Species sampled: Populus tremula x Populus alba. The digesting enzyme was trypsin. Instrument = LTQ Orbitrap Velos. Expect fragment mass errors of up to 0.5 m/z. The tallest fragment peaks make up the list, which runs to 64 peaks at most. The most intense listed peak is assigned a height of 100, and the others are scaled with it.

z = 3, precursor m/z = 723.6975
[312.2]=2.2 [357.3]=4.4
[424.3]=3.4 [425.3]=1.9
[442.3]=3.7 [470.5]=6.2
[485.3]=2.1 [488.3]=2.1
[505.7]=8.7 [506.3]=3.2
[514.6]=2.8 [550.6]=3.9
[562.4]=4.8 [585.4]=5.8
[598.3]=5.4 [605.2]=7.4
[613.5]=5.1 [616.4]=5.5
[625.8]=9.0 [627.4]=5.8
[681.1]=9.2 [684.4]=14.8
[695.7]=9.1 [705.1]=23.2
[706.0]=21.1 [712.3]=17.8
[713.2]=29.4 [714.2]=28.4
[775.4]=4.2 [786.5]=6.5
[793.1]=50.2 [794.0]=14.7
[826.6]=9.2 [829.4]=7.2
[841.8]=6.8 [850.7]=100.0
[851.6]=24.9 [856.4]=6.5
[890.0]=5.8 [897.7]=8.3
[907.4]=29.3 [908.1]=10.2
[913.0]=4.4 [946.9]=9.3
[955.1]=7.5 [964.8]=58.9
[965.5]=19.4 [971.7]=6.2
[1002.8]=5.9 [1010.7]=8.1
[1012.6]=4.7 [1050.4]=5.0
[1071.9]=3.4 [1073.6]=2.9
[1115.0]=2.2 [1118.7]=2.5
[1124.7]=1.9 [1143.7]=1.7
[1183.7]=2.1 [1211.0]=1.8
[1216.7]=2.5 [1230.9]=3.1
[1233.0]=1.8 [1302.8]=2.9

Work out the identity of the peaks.
826.6,y7
1010.7,y9 +AI
505.7,y9^2
562.4,y10^2 +L
684.4,y12^2 +PF
713.2,y13^2 +G
793.1,y14^2 +C(+57.02)
850.7,y15^2 +D
907.4,y16^2 +L
964.8,y17^2 +D
681.1,y18^3 +L
357.3,b4
585.4,b6 +LD
913.0,b17^2

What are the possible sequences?
AGLDLDC(+57.02)GPFLAIHTENAVR (0.99)

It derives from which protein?
Uncharacterized protein (D5086_020141, A0ACC4BJ73), residues 315 to 334.